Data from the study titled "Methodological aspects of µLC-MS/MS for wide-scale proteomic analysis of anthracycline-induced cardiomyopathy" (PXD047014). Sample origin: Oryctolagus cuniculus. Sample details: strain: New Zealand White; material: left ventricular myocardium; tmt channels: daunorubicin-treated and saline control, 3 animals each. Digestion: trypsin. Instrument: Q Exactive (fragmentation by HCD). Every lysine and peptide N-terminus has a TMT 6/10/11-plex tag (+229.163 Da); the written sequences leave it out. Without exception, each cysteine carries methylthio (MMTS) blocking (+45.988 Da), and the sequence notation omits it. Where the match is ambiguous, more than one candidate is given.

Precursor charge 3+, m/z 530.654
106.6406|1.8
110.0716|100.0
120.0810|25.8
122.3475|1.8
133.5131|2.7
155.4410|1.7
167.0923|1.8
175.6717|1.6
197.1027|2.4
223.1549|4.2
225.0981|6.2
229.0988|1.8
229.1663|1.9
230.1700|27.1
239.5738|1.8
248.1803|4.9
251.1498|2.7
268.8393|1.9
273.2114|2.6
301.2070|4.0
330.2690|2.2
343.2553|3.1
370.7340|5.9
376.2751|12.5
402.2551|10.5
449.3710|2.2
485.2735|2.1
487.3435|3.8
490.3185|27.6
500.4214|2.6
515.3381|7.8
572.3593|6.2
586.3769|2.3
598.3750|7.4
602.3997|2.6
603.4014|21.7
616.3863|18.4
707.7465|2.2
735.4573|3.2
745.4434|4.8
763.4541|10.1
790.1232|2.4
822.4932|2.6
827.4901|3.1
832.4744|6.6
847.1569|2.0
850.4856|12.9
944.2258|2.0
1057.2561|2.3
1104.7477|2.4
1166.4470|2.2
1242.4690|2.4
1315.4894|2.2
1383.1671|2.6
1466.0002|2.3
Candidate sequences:
1. ATLTFSHLNK [0.99]
Modified residues: only the fixed ones; Molecular formula: C67[13C]8H122N16[15N]2O19; Calculated monoisotopic mass: 1588.9343 Da; Explained intensity: 83%; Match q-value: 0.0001; Species: Oryctolagus cuniculus
Fragment annotation:
- 110.0716: Imm-H
- 120.0810: Imm-F
- 197.1027: internal-SH-CO
- 223.1549: internal-HL-CO
- 225.0981: internal-SH
- 230.1700: whole tag
- 251.1498: internal-HL
- 273.2114: a1
- 301.2070: b1
- 370.7340: y4 2+
- 376.2751: y1
- 402.2551: b2
- 485.2735: b7-H2O 2+
- 487.3435: a3
- 490.3185: y2
- 515.3381: b3
- 586.3769: y3-NH3
- 598.3750: b4-H2O
- 603.4014: y3
- 616.3863: b4
- 735.4573: a5
- 745.4434: b5-H2O
- 763.4541: b5
- 822.4932: a6
- 827.4901: y5
- 832.4744: b6-H2O
- 850.4856: b6